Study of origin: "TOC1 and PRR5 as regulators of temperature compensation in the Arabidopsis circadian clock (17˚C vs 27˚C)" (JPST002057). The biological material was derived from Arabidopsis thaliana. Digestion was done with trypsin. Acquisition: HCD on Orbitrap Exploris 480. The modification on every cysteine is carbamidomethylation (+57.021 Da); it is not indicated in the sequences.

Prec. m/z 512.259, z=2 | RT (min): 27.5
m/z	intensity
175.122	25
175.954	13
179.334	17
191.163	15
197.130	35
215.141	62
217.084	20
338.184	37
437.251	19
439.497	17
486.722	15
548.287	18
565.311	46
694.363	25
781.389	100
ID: ELSEQVYR (confidence 0.99)
Modified residues: none; Molecular formula: C44H70N12O16; Share of listed intensity explained: 76%; Cleavages seen: 6 of 7; From protein: DEAD-box ATP-dependent RNA helicase 39 (RH39, Q56X76); Organism: Arabidopsis thaliana
Annotated peaks: 175.122 [y1] | 215.141 [a2] | 217.084 [SE internal] | 338.184 [y2] | 437.251 [y3] | 548.287 [y4-NH3] | 565.311 [y4] | 694.363 [y5] | 781.389 [y6]